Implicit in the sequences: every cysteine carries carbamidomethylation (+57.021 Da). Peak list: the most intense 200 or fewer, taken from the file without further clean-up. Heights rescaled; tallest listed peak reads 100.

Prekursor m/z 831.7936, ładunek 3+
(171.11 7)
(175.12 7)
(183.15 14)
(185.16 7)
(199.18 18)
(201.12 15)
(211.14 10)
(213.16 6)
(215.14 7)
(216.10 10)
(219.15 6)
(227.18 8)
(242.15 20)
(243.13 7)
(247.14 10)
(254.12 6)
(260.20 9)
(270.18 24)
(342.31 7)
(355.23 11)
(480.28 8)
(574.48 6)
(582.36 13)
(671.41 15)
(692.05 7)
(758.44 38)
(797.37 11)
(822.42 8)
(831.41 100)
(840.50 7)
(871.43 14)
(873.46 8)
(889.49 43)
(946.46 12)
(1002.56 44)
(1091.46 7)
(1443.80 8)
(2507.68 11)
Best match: LQLLNPELEAEQILMSPNSLLK - 0.90
Mods: none
Elemental formula: C111H189N27O35S
Theoretical neutral mass: 2492.3560 Da
Precursor error: +1.2 ppm
Matched intensity: 45%
Bonds covered: 9 of 21
Source protein: Nuclear pore membrane glycoprotein 210 (nup210, F1QC46)
Protein positions: 1276-1297
Organism: Danio rerio
Peaks accounted for: 199.18 is int(LL-CO), 201.12 is int(SL), 215.14 is int(EL-CO), 227.18 is int(LL), 242.15 is b2, 243.13 is int(EL), 260.20 is y2, 355.23 is b3, 582.36 is b5, 671.41 is y6, 758.44 is y7, 889.49 is y8, 1002.56 is y9, 1443.80 is y13

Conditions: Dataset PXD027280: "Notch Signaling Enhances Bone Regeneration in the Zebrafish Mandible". This one is from Danio rerio. Peptides were generated by digestion with trypsin. Acquisition was done on Q Exactive HF. The peak lists were processed by MaxQuant, which moves fragments of known charge to their 1+ m/z.